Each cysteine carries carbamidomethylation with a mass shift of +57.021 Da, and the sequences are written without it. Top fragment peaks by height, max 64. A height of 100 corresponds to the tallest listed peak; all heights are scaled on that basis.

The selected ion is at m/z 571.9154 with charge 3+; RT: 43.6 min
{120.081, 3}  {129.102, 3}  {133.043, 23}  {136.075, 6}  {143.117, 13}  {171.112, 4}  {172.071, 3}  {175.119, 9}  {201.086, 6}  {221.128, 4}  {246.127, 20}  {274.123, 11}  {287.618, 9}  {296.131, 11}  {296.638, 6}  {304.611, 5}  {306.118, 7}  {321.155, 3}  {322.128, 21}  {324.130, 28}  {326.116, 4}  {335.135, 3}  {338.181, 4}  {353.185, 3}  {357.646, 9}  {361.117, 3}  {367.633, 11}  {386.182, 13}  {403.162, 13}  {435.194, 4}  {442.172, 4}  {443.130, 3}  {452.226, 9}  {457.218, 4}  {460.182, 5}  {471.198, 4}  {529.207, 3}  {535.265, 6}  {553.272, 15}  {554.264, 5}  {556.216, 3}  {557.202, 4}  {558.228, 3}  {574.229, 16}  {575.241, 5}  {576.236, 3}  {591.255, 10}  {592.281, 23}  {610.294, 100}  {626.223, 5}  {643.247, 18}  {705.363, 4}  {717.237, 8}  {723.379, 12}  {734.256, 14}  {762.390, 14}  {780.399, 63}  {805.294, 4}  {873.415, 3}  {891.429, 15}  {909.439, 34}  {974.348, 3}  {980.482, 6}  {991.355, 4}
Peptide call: CLEGNCAEGLGTNYR - 0.99
PTMs: only the fixed ones; Theoretical neutral mass: 1712.7247 Da; Error: -0.2 ppm; Share of listed intensity explained: 71%; Cleavages seen: 13 of 14; From protein: Prothrombin (F2, P00734); Location: 103-117; Species: Homo sapiens; Measured neutral mass: 1712.724 Da; Specificity: one end was not made by the enzyme; Residues the ladder does not order: C1-L2
Annotated peaks:
133.04	a1+
136.08	imm. Y
143.12	internal GL-CO
171.11	internal GL
172.07	internal GN
175.12	y1+
201.09	internal AE
246.13	a2+
274.12	b2+
321.16	y2-NH3+
338.18	y2+
353.19	y6-H2O++
361.12	internal CAE
403.16	b3+
435.19	y3-NH3+
442.17	b4-H2O+
452.23	y3+
460.18	b4+
535.27	y4-H2O+
553.27	y4+
556.22	b5-H2O+
557.20	b5-NH3+
574.23	b5+
592.28	y5-H2O+
610.29	y5+
705.36	y6-H2O+
717.24	b6-NH3+
723.38	y6+
734.26	b6+
762.39	y7-H2O+
780.40	y7+
805.29	b7+
891.43	y8-H2O+
909.44	y8+
974.35	b9-NH3+
980.48	y9+
991.36	b9+

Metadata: In terms of species, the sample is from Homo sapiens. Recorded for this sample: material: L-PRF conditioned medium; extract: conditioned medium, 3 kDa ultrafiltration. Protease used: trypsin. Acquisition details: instrument LTQ Orbitrap Elite, fragmentation HCD.